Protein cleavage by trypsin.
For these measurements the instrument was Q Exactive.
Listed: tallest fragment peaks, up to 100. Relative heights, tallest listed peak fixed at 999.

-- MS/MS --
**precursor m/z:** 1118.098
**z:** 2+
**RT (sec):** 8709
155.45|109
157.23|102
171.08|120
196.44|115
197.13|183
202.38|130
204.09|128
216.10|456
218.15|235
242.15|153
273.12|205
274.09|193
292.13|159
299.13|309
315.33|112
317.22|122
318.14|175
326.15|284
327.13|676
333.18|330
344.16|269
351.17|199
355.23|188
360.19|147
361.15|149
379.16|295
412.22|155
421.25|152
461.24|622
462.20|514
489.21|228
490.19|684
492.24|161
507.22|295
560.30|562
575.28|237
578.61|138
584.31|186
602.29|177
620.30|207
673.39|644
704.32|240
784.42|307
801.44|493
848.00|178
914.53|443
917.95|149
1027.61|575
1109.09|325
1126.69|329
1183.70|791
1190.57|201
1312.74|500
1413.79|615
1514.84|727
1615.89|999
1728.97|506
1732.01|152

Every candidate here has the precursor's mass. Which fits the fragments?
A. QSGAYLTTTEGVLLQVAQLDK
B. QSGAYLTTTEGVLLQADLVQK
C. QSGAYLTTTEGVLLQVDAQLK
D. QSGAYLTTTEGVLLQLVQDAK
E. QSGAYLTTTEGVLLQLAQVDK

D fits best. Count of matched b and y ions: 16 for A, 16 for B, 16 for C, 20 for D and 17 for E.

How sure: very strong, 99%
Matched peaks: y2 = 218.15; y3 = 333.18; y4 = 461.24; y5 = 560.30; y6 = 673.39; y7 = 801.44; y8 = 914.53; y9 = 1027.61; y10 = 1126.69; y11 = 1183.70; y12 = 1312.74; y13 = 1413.79; y14 = 1514.84; y15 = 1615.89; y16 = 1728.97; b2 = 216.10; b3 = 273.12; b4 = 344.16; b5 = 507.22; b6 = 620.30; y7-NH3 = 784.42; b4-H2O = 326.15; b4-NH3 = 327.13; b5-H2O = 489.21; b5-NH3 = 490.19; b6-H2O = 602.29; b7-NH3 = 704.32; b12-H2O = 1190.57; p-H2O^2 = 1109.09; int. LQ = 242.15; int. GAY = 292.13; int. LLQ = 355.23; int. SGAY = 379.16